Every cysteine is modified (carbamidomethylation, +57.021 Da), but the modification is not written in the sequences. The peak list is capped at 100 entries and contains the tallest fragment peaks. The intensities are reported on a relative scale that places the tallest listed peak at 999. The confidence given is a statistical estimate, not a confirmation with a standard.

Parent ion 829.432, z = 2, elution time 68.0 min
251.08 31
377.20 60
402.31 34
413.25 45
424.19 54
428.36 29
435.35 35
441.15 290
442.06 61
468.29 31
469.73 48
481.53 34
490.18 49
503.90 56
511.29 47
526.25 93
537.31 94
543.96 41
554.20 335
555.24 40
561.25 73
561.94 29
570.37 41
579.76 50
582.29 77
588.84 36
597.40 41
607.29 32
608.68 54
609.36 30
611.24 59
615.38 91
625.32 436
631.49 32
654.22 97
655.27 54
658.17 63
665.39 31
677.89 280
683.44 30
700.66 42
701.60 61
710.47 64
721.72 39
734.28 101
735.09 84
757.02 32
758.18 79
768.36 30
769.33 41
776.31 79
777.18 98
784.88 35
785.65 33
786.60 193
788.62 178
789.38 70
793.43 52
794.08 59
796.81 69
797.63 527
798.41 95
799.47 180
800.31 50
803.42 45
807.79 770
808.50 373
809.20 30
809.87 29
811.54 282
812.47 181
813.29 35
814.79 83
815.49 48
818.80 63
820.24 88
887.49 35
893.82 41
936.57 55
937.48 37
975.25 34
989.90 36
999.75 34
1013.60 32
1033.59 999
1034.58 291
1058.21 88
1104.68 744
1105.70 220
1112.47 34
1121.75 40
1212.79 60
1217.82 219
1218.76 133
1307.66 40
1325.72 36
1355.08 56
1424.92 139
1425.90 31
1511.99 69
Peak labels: {"936.57": "y9", "1033.59": "y10", "1104.68": "y11", "1217.82": "y12", "677.89": "y13^2+", "734.28": "y14^2+", "441.15": "b3", "554.20": "b4", "625.32": "b5", "1212.79": "b11", "1325.72": "b12", "1424.92": "b13", "1511.99": "b14", "428.36": "y4-H2O", "537.31": "b4-NH3", "607.29": "b5-H2O", "1307.66": "b12-H2O", "413.25": "a3", "526.25": "a4", "597.40": "a5", "820.24": "precursor-H2O^2+", "442.06": "b3 iso1", "555.24": "b4 iso1", "1034.58": "y10 iso1", "1105.70": "y11 iso1", "1218.76": "y12 iso1", "1425.90": "b13 iso1"}
Suggested sequence: (carb)-M(ox)IHLAPNTSSTIVSK
Confidence in the match: strong, 90%
Close rivals: none
Formula: C70H120N20O24S; Monoisotopic mass: 1656.8505 Da; Matched intensity: 46%; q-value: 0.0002; Protein match: Iron-sulfur cluster assembly protein SufB (sufB, O32162); Residues: 331-345

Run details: This sample is of Bacillus subtilis subsp. subtilis str. 168 origin. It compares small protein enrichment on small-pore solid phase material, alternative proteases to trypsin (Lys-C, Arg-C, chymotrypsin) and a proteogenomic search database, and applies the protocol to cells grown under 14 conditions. Sample details: strain: 168 trp+; material: cells; extract: Lys-C digest; method: LTQ Orbitrap Elite, CID. Proteins were cut into peptides with trypsin. MS2 fragmentation method: CID. Fragment masses are of low resolution, good to about 0.5 m/z.